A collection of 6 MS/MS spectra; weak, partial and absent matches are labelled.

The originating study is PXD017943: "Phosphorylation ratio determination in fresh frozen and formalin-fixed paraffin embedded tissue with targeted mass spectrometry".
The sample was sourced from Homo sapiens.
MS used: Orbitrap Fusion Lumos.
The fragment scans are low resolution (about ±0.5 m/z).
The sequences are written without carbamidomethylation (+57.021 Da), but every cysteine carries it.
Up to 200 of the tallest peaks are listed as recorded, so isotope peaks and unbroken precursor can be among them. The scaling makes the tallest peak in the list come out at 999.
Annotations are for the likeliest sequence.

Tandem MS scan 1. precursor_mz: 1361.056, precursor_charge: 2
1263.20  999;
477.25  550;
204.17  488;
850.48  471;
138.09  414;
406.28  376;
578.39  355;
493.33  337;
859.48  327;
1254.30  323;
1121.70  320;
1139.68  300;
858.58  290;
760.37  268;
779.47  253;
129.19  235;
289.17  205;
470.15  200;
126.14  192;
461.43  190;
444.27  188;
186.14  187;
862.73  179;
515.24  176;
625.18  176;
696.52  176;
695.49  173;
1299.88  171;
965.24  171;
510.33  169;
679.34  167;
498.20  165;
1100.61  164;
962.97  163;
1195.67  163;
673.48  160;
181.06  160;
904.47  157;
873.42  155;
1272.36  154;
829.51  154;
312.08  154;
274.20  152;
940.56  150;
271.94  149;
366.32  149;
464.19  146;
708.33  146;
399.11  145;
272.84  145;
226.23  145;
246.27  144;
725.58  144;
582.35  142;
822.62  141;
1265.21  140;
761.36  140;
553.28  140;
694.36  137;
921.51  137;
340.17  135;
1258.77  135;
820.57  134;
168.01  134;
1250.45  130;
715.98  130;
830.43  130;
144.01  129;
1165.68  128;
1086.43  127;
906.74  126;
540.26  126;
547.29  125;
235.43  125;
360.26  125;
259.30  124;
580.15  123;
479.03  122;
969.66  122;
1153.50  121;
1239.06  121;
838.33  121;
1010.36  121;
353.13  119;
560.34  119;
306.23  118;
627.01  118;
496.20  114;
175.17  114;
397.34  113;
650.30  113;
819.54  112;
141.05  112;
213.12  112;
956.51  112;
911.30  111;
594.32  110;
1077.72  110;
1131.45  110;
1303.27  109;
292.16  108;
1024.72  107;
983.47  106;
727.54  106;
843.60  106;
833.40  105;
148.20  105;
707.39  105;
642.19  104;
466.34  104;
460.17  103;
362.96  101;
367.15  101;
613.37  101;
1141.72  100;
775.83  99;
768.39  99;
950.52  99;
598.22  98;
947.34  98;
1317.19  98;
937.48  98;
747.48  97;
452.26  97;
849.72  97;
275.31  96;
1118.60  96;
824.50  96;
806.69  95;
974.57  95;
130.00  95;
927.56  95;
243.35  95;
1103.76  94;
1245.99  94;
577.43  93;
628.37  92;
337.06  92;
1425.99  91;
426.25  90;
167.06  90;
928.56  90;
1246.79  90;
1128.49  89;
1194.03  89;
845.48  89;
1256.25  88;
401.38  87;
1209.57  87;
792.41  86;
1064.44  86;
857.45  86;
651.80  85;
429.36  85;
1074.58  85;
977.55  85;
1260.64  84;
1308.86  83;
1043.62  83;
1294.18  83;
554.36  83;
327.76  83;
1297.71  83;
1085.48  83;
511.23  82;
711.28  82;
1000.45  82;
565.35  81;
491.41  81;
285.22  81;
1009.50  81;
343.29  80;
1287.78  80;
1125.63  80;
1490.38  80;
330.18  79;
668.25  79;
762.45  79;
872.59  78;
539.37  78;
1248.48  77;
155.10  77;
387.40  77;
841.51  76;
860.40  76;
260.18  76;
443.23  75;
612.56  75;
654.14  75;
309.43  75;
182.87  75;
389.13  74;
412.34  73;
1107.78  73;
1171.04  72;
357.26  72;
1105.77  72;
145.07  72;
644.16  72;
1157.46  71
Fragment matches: y2 +KV (246.27) | y3 +C (406.28) | y4 +A (477.25) | y5 +T (578.39) | b2 +KG (186.14) | b4 +GS (330.18) | b5 +Y (493.33) | b7 +SQ (708.33) | b8 +A (779.47) | b9 +A (850.48) | b10 +S (937.48) | b14 (1297.71) | y5-H2O (560.34) | y6-H2O (673.48) | y7-NH3 (841.51) | y8-H3PO4 (859.48) | y9-H3PO4 (974.57) | b3-NH3 (226.23) | b9-NH3 (833.40) | b12-H2O (1121.70) | b13-NH3 (1209.57) | y8-H3PO4 13C (860.40)
Peptide: KGGSYSQAASSDSAQGS(+79.97)DVS(+79.97)LTACKV
ID confidence: tentative
Runners-up: KGGSYSQAASSDS(+79.97)AQGSDVS(+79.97)LTACKV (speculative); KGGSYSQAASSDS(+79.97)AQGS(+79.97)DVSLTACKV (speculative)

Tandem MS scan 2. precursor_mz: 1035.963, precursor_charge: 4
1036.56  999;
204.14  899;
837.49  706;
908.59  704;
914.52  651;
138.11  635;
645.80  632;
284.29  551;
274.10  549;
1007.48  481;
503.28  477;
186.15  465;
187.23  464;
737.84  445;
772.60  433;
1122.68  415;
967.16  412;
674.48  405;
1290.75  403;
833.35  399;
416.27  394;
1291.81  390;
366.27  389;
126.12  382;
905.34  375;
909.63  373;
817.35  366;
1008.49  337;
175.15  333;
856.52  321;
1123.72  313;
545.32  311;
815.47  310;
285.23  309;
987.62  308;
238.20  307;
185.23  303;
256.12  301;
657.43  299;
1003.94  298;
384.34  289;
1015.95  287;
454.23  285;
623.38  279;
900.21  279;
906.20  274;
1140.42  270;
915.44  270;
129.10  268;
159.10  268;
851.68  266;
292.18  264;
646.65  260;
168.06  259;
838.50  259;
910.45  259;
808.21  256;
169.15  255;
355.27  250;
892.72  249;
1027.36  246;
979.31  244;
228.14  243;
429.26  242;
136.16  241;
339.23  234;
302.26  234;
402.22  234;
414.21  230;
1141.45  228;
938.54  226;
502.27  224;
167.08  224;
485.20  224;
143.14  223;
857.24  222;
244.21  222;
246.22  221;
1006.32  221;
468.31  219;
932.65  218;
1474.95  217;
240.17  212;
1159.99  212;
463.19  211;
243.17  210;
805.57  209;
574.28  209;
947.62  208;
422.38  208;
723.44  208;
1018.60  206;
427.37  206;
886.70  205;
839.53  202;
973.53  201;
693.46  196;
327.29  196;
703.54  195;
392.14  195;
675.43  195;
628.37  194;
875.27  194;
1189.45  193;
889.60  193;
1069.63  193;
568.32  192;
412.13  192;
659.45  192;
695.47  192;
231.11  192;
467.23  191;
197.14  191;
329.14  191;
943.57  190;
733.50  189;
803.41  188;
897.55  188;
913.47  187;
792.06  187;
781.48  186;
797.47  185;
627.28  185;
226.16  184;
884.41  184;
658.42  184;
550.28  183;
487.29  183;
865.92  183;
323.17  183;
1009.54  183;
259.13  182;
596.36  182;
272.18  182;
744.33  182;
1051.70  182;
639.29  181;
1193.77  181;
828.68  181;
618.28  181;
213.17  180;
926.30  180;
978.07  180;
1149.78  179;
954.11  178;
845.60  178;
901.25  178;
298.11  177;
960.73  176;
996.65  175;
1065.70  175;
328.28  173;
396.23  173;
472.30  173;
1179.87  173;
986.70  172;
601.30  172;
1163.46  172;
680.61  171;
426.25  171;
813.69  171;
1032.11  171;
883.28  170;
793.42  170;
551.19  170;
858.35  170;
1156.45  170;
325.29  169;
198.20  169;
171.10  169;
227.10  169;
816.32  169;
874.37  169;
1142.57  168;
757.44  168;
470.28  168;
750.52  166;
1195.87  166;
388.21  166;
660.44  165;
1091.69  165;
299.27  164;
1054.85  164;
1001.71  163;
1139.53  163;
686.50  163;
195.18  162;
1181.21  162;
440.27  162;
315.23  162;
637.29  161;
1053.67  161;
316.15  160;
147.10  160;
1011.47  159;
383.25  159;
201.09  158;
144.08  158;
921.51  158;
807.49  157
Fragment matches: none made
Peptide: no confident match

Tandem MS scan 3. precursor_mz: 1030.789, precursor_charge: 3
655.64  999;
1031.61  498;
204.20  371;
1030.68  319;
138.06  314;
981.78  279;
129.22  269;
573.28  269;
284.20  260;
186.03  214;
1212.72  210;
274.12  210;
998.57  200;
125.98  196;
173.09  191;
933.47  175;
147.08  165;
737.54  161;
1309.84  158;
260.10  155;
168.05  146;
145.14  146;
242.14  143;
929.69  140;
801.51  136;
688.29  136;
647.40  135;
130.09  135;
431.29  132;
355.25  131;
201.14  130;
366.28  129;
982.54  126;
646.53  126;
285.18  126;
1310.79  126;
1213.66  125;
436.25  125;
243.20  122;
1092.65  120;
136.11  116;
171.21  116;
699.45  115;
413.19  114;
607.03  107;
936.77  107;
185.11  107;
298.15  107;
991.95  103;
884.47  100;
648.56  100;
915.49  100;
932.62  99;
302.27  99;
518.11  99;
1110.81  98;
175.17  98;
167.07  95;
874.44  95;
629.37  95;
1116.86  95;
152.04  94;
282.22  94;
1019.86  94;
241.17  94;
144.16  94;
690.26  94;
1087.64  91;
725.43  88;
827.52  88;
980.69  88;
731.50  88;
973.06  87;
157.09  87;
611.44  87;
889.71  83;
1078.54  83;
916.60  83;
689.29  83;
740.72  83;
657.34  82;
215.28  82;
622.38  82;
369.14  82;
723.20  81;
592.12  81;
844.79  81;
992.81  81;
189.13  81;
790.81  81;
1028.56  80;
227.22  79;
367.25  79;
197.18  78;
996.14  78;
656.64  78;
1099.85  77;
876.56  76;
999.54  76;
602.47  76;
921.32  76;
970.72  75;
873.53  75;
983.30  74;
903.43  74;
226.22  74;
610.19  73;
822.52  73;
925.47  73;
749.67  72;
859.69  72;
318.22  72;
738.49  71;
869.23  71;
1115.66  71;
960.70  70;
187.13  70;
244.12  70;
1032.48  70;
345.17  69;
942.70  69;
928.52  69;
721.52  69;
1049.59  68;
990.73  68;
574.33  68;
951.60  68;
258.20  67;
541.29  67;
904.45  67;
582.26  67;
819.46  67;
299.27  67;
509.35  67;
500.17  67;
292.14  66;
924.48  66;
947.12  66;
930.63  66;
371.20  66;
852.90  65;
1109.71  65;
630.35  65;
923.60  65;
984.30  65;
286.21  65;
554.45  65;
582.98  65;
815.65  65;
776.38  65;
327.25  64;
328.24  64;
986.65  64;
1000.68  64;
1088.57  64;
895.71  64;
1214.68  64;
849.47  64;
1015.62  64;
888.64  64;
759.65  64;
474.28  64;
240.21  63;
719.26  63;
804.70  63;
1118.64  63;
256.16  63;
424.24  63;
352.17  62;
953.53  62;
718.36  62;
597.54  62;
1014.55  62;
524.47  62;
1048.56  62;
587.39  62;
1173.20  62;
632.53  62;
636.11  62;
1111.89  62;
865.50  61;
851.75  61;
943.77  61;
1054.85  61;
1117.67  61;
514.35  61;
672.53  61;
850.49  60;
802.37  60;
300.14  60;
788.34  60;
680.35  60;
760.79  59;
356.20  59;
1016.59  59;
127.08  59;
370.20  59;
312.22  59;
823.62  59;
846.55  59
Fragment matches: y1 +K (147.08) | y3 +CE (436.25) | y4 +H (573.28) | y5 +D (688.29) | y6 +I (801.51) | y8 +NI (1028.56) | y9 +S (1115.66) | y10 +P (1212.72) | y11 +P (1309.84) | y11^2+ (655.64) | y15^2+ (889.71) | b2 +ST (189.13) | b3 +L (302.27) | b4 +E (431.29) | b6 +SE (647.40) | b9 +KPG (929.69) | y1-H2O (129.22) | b2-H2O (171.21) | b3-H2O (284.20) | b6-H2O (629.37) | y4 13C (574.33) | y6 13C (802.37) | b9 13C (930.63) | y10 13C (1213.66) | y11 13C (1310.79)
Peptide: STLESEKPGSPEAAETS(+79.97)PPSNIIDHCEK
ID confidence: fair
Runners-up: STLESEKPGS(+79.97)PEAAETSPPSNIIDHCEK (speculative); STLESEKPGSPEAAET(+79.97)SPPSNIIDHCEK (speculative)

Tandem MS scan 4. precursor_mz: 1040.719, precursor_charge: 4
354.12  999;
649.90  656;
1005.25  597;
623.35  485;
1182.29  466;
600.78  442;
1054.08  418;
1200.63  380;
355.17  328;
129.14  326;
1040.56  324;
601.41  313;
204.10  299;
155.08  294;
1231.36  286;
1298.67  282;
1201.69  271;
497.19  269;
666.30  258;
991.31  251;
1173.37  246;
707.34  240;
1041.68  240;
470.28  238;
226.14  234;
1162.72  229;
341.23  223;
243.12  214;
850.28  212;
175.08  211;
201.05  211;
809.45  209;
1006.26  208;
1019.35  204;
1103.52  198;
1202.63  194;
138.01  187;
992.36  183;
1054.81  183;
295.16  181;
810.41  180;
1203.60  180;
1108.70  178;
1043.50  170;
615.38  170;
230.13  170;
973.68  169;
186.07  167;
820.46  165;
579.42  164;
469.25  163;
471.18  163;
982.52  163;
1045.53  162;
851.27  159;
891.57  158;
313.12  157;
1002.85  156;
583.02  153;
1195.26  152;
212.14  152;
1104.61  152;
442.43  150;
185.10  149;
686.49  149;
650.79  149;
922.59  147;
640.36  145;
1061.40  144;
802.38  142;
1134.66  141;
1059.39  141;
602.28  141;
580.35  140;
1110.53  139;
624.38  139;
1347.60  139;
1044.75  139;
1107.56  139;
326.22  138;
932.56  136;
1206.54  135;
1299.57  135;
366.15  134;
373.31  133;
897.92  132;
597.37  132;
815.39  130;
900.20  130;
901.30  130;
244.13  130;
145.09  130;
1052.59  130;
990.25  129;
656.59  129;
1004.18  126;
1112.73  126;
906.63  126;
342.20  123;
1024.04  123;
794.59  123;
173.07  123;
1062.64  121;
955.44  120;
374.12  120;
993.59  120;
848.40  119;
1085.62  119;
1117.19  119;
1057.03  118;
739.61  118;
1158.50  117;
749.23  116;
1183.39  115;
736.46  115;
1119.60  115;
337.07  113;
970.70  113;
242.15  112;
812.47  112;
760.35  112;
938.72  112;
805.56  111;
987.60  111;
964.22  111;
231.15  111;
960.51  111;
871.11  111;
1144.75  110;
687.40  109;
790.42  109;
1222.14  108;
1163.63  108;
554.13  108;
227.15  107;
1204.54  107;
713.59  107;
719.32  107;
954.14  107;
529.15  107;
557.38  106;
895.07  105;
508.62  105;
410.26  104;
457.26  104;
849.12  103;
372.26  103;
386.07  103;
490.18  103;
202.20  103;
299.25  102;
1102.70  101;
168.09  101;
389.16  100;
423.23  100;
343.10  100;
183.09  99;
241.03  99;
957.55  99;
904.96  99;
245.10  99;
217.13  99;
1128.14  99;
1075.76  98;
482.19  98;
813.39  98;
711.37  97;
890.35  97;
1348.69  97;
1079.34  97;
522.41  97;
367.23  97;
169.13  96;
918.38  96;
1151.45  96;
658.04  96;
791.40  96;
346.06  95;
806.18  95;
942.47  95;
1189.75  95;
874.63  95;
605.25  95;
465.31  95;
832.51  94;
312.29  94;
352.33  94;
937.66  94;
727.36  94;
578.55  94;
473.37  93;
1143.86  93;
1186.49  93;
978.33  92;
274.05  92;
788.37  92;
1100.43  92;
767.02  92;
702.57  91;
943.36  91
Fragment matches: none made
Peptide: no confident match

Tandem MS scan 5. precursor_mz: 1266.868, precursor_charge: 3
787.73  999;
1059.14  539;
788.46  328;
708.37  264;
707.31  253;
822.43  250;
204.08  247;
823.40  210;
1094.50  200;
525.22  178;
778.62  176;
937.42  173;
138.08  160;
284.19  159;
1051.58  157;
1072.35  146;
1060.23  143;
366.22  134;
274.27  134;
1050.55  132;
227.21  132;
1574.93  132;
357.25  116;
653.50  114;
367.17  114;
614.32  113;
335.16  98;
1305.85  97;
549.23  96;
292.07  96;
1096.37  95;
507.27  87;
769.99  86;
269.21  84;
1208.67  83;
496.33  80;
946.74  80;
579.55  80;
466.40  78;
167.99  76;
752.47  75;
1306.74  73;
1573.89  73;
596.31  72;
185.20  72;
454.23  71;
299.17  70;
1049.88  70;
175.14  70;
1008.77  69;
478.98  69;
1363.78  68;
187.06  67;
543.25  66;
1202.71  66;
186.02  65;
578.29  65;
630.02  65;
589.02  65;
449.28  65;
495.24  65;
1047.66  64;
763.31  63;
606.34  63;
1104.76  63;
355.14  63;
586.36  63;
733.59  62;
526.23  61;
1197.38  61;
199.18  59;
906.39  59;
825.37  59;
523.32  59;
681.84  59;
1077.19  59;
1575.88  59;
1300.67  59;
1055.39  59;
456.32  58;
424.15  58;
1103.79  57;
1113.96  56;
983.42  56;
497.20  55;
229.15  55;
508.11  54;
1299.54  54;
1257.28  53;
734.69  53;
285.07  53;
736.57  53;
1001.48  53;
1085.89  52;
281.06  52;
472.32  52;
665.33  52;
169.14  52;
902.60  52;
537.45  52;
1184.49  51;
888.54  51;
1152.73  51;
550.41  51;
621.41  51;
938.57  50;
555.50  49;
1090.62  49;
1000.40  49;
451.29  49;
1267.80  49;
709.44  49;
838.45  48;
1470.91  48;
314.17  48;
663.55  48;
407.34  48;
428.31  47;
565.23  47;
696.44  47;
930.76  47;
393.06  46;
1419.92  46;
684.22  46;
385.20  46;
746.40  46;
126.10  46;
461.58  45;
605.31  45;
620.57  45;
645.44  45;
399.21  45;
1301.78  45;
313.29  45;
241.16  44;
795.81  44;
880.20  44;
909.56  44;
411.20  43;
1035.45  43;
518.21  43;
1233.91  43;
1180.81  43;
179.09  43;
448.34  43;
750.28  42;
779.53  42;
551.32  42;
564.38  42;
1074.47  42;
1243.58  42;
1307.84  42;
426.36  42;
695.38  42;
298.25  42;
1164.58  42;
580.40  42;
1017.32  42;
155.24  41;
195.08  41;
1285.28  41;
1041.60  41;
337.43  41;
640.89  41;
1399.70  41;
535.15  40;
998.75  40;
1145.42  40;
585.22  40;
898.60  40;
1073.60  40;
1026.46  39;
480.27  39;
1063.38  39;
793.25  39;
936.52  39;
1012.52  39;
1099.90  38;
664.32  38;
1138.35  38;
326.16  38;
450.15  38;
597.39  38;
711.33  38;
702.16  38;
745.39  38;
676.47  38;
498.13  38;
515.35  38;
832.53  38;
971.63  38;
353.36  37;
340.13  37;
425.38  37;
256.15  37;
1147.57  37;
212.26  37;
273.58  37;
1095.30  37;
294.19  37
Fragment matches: none made
Peptide: no reliable match

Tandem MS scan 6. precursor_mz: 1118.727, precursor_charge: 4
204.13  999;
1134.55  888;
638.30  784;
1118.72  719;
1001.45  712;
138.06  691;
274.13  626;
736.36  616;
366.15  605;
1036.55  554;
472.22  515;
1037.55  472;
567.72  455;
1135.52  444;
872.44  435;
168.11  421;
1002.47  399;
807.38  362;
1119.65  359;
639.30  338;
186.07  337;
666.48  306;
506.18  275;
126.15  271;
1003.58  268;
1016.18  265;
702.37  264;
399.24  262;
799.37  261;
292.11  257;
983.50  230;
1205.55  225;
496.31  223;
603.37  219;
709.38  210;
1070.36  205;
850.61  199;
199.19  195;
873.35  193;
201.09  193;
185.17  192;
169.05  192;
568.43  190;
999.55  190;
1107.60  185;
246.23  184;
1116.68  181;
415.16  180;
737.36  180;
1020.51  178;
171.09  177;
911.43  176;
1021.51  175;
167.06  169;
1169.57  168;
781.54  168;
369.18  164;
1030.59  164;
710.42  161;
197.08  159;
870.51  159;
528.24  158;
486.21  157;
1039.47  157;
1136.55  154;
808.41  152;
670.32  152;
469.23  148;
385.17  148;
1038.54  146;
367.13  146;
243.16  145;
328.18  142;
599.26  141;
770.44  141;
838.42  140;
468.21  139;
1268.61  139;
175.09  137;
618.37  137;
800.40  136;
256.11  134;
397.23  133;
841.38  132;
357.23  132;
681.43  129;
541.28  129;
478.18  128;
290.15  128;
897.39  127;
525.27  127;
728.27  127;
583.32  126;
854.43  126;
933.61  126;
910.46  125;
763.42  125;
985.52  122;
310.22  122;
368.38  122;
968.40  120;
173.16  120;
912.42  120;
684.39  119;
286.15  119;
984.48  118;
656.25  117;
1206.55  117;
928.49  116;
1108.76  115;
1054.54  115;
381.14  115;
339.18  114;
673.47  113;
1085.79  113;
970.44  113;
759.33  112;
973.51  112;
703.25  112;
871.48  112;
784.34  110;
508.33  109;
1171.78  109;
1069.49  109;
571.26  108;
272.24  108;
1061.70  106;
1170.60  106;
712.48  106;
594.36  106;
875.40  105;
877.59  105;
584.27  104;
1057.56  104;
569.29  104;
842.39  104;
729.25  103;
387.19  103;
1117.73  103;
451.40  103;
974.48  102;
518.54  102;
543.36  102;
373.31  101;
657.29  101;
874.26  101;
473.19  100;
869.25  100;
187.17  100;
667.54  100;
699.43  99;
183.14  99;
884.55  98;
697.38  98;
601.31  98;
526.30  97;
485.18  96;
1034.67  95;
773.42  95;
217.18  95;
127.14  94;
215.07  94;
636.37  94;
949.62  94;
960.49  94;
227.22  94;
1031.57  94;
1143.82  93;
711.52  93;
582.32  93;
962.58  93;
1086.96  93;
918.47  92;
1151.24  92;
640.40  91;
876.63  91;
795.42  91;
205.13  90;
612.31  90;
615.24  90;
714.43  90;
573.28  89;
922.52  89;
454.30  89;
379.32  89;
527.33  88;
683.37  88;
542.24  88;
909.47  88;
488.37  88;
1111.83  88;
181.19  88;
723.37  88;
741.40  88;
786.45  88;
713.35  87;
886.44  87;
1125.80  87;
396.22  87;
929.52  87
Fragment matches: y1 +R (175.09) | y2 +A (246.23) | y4 +PE (472.22) | y5 +S(+79.97) (639.30) | y6 +P (736.36) | y7 +A (807.38) | y10 +PTE (1134.55) | y10^2+ (567.72) | y11 +A (1205.55) | b2 +TD (217.18) | b4 +CE (506.18) | b6 +PV (702.37) | b7 +G (759.33) | b8 +L (872.44) | b9 +E (1001.45) | b11 +PA (1169.57) | b12 +V (1268.61) | y5-H3PO4 (541.28) | y6-H3PO4 (638.30) | y7-H3PO4 (709.38) | y8-H3PO4 (838.42) | y10-H3PO4 (1036.55) | y11-H3PO4 (1107.60) | b8-H2O (854.43) | b9-H2O (983.50) | y4 13C (473.19) | y5 13C (640.40) | b6 13C (703.25) | y6 13C (737.36) | y7 13C (808.41) | b8 13C (873.35) | b9-H2O 13C (984.48) | b9 13C (1002.47) | y11-H3PO4 13C (1108.76) | y10 13C (1135.52) | b11 13C (1170.60) | y11 13C (1206.55)
Peptide: TDCEPVGLEPAVEQSSAASELAEASS(+79.97)EELAEAPTEAPS(+79.97)PEAR
ID confidence: speculative
Runners-up: TDCEPVGLEPAVEQSSAASELAEAS(+79.97)SEELAEAPTEAPS(+79.97)PEAR (speculative); TDCEPVGLEPAVEQSS(+79.97)AASELAEASSEELAEAPTEAPS(+79.97)PEAR (speculative); TDCEPVGLEPAVEQS(+79.97)SAASELAEASSEELAEAPTEAPS(+79.97)PEAR (speculative)